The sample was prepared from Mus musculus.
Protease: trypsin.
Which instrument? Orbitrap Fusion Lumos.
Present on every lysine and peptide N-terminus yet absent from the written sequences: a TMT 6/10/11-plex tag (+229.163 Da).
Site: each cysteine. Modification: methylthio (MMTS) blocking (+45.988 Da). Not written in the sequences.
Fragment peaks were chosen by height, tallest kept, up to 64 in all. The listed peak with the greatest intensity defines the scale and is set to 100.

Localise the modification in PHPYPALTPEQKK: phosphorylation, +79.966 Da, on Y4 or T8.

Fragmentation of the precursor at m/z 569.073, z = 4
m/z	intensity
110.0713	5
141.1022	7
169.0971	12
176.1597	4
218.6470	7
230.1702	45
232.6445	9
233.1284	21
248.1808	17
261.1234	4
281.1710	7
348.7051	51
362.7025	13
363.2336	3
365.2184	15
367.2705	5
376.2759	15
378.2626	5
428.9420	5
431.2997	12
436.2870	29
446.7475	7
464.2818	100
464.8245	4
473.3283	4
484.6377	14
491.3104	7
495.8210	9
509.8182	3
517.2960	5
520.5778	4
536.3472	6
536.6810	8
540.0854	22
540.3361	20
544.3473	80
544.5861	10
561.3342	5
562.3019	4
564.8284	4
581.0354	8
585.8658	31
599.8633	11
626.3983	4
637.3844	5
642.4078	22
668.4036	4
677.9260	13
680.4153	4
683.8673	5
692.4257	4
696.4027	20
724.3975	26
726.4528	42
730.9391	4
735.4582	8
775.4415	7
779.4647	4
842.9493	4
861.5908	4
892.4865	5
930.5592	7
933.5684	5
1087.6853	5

The position is T8, as in PHPYPALT(ph)PEQKK. The site that agrees with b4 2+ at 362.7025, b4 at 724.3975 and y9 2+ at 775.4415 is T8 and not Y4.

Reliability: 99%
Fragment assignments:
imm H	110.0713
int. PA-CO	141.1022
int. PA	169.0971
intact tag	230.1702
b2 2+	232.6445
int. PY-CO	233.1284
int. PY	261.1234
b3 2+	281.1710
b4 2+	362.7025
y5 3+	363.2336
y2 2+	367.2705
y1	376.2759
y3 2+	431.2997
a2	436.2870
b6 2+	446.7475
b2	464.2818
y4 2+	495.8210
y9 3+	517.2960
y5 2+	544.3473
b3	561.3342
y6-H3PO4 2+	585.8658
y7-H3PO4 2+	642.4078
y8-H3PO4 2+	677.9260
a4	696.4027
b4	724.3975
y9-H3PO4 2+	726.4528
y9 2+	775.4415
y3	861.5908
b6	892.4865
y5	1087.6853